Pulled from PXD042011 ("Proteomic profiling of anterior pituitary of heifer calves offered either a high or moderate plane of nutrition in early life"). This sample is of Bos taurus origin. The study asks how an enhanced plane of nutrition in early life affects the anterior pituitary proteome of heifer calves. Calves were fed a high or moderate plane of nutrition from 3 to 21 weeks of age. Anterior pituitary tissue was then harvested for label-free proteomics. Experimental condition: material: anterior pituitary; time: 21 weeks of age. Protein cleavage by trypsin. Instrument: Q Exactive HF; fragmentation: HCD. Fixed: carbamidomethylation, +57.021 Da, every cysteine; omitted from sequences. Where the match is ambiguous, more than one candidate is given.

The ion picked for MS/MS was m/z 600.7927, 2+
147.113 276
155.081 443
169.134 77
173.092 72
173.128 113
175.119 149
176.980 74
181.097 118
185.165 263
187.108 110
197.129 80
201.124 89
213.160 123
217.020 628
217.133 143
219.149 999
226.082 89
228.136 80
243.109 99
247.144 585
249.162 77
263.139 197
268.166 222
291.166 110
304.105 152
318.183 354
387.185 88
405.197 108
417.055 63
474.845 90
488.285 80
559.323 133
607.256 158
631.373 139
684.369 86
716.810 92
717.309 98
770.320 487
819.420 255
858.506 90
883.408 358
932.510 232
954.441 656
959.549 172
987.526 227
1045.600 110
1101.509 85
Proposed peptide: VFALYSDEEK [firm, 99%]
Modified residues: none | Formula: C55H81N11O19 | Explained intensity: 44% | Cleavages seen: 7 of 9 | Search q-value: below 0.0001 | Species: Bos taurus | Measured neutral mass: 1199.571 Da | Residues whose order the peaks leave open: S6-D7
Peak identities: 147.113 y1, 405.197 y3, 607.256 y5, 770.320 y6, 883.408 y7, 954.441 y8, 1101.509 y9, 247.144 b2, 318.183 b3, 387.185 y3-18, 219.149 a2
Another precursor seems to contribute: NQTNLLNLSGK (2+, m/z 601.33): 243.109 b2, 291.166 y3, 631.373 y6, 684.369 b6, 858.506 y8, 959.549 y9